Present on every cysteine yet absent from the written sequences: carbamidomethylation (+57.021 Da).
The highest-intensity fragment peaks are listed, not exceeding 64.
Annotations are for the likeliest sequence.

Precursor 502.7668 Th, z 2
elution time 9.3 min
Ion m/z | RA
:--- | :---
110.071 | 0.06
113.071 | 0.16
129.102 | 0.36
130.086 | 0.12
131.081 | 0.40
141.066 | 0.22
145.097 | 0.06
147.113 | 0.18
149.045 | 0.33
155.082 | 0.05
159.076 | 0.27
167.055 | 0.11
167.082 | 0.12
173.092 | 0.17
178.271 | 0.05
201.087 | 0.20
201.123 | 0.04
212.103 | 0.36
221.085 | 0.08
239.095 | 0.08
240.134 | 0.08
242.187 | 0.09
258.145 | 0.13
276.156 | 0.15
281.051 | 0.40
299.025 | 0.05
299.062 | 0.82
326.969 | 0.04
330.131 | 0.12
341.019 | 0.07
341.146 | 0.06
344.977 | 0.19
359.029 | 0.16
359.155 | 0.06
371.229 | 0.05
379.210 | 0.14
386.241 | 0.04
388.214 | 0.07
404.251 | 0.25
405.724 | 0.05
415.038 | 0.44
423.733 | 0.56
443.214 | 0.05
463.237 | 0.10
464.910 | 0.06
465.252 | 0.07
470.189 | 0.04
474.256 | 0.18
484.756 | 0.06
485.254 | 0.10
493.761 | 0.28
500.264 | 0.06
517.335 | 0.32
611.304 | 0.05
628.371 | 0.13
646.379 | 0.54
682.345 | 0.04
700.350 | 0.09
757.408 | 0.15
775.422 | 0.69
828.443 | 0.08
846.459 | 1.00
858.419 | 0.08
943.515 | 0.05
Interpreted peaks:
147.113  y1+
276.156  y2+
404.251  y3+
517.335  y4+
646.379  y5+
775.422  y6+
388.214  y6++
846.459  y7+
423.733  y7++
474.256  y8++
159.076  b2+
359.155  b4+
858.419  b8+
129.102  y1-H2O+
130.086  y1-NH3+
258.145  y2-H2O+
386.241  y3-H2O+
628.371  y5-H2O+
757.408  y6-H2O+
379.210  y6-H2O++
828.443  y7-H2O+
465.252  y8-H2O++
141.066  b2-H2O+
212.103  b3-H2O+
341.146  b4-H2O+
470.189  b5-H2O+
131.081  a2+
493.761  precursor-H2O++
145.097  TA-CO internal
155.082  TA-H2O internal
173.092  TA internal
201.087  AE internal
242.187  LK internal
330.131  AEE internal
371.229  ELK internal
443.214  AEEL internal
Likeliest peptide: GTAEELKEK (99%)
Precursor mass error: +0.5 ppm | Share of listed intensity explained: 66% | Taxon: Homo sapiens | Precursor neutral mass: 1003.519 Da | Stretches of unproven order: none

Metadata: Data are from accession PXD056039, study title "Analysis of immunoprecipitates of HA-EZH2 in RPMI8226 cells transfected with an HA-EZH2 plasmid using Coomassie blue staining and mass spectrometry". The sample originates from Homo sapiens. Sample details: strain: RPMI8226; material: myeloma cell line immunoprecipitate; genotype: transfected with HA-EZH2 plasmid; treatment: anti-HA immunoprecipitation (bait HA-EZH2); extract: anti-HA immunoprecipitate, SDS-PAGE gel band, trypsin digest. Digestion protease: trypsin. MS2 spectra: HCD, acquired on LTQ Orbitrap.